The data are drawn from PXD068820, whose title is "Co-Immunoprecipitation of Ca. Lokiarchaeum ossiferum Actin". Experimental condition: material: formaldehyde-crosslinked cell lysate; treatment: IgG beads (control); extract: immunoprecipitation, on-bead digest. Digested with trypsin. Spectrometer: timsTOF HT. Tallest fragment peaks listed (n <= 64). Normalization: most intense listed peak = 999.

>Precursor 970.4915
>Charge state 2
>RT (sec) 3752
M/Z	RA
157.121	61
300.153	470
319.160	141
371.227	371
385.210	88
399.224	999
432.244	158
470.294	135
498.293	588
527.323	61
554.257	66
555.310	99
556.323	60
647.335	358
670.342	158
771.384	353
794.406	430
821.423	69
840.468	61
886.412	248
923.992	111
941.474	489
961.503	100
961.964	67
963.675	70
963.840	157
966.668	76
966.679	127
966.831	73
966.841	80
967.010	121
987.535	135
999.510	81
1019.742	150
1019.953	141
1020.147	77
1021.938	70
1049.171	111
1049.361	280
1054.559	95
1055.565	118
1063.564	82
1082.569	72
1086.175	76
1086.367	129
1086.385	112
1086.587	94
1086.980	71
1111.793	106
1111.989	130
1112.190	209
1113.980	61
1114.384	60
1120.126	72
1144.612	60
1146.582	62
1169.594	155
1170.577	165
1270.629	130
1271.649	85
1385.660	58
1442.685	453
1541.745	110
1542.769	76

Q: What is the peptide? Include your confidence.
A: AIDVVGDTDIFFNTIGDK - 99%

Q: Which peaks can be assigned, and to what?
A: 319.160 is y3, 432.244 is y4, 647.335 is y6, 794.406 is y7, 941.474 is y8, 1054.559 is y9, 1169.594 is y10, 1270.629 is y11, 1385.660 is y12, 1442.685 is y13, 1541.745 is y14, 300.153 is b3, 399.224 is b4, 498.293 is b5, 555.310 is b6, 670.342 is b7, 771.384 is b8, 886.412 is b9, 999.510 is b10, 1146.582 is b11, 371.227 is a4, 470.294 is a5, 527.323 is a6, 961.964 is parent-NH3++, 1055.565 is y9 M+1

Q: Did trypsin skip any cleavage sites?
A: No missed sites.

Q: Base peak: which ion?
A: m/z 399.224 is assigned as b4, that is, the first 4 residues (AIDV), charge 1+.

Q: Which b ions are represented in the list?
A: b3, b4, b5, b6, b7, b8, b9, b10 and b11.